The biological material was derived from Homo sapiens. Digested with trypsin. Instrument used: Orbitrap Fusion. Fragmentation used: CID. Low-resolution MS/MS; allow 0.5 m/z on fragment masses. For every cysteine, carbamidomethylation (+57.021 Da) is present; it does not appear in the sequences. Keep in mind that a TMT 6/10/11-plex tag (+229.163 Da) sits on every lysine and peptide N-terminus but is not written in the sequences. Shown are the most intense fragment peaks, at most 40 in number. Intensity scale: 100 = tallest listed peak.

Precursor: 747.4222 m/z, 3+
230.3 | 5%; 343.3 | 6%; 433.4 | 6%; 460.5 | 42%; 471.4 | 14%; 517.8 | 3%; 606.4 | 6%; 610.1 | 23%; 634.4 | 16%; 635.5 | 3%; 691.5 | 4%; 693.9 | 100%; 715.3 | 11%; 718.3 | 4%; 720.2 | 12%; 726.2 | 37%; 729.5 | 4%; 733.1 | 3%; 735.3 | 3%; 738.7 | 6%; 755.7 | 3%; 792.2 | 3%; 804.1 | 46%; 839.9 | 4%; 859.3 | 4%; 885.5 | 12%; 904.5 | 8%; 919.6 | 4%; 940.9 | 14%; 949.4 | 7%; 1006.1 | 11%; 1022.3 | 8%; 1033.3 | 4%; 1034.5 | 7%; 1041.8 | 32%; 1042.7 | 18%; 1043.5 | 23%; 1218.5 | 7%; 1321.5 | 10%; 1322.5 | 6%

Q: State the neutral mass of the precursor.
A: It is 2239.245 Da, since (m/z − 1.00728) × 3 gives that value.

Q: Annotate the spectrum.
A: 343.3 [b1+] | 433.4 [y2+] | 460.5 [y4++] | 471.4 [b2+] | 517.8 [y5++] | 606.4 [a3+] | 610.1 [y7++] | 634.4 [b3+] | 635.5 [b3+ isotope] | 691.5 [y8++] | 720.2 [y9++] | 755.7 [y10++] | 804.1 [y11++] | 839.9 [b11++] | 859.3 [b6+] | 885.5 [y12++] | 904.5 [b12++] | 919.6 [y4+] | 940.9 [y13-NH3++ or y13-H2O++] | 949.4 [y13++] | 1022.3 [b7+] | 1034.5 [y5+] | 1218.5 [y7+] | 1321.5 [b10+] | 1322.5 [b10+ isotope]

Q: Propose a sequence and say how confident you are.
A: LQYPAGYPSDKEGK
Chance of being right: 0.99

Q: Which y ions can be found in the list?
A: y2, y4, y5, y7, y8, y9, y10, y11, y12 and y13.